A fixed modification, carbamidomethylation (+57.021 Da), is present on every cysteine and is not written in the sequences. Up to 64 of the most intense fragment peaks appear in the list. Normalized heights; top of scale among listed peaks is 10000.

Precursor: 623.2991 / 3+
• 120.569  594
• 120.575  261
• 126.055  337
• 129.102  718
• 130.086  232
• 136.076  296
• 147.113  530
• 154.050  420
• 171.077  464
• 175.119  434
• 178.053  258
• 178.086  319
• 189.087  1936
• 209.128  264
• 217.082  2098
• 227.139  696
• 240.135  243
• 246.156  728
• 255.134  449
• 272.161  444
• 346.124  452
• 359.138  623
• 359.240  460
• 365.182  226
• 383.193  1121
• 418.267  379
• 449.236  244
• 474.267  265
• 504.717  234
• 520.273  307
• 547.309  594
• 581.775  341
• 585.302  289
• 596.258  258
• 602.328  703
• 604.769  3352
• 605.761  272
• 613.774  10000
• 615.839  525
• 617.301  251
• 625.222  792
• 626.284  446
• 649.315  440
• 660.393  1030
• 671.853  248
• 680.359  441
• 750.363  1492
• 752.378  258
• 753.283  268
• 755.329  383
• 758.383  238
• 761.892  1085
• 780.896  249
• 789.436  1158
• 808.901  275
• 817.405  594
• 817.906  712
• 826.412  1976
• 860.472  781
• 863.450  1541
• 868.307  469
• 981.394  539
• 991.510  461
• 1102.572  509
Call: SEEYEKNQAEIEATVK, probability 99%
Calculated monoisotopic mass: 1866.8847 Da
Bond coverage: 11 of 15
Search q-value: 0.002
Taxon: Caenorhabditis elegans
Termini: one end was not made by the enzyme
Order not fixed by the main ion series: S1-E2, N7-Q8, A13-V15
Annotated peaks:
  129.102 y1-H2O
  130.086 y1-NH3
  136.076 imm Y
  147.113 y1
  189.087 a2
  217.082 b2
  272.161 internal-ATV
  346.124 b3
  418.267 y4
  504.717 b8 2+
  547.309 y5
  615.839 y11 2+
  617.301 parent-H2O 3+
  660.393 y6
  671.853 y12-NH3 2+
  680.359 y12 2+
  761.892 y13 2+
  789.436 y7
  817.405 y14-H2O 2+
  817.906 y14-NH3 2+
  826.412 y14 2+
  860.472 y8
  1102.572 y10

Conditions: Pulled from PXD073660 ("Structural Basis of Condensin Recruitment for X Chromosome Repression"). Sample species: Caenorhabditis elegans. The study asks how the C. elegans dosage compensation condensin IDC is recruited to the X chromosomes and identifies SDC-3 as an adaptor binding the DPY-27 elbow. Purified recombinant condensin IDC subcomplexes and SDC-3 fragments were cross-linked with BS3 and analysed by cross-linking mass spectrometry to support cryo-EM structural modelling. The sample: treatment: BS3 cross-linking; dose: 0.5 mM BS3; extract: in-gel trypsin digest of cross-linked bands. The digestion used trypsin. Measurements were performed with Orbitrap Ascend as the instrument.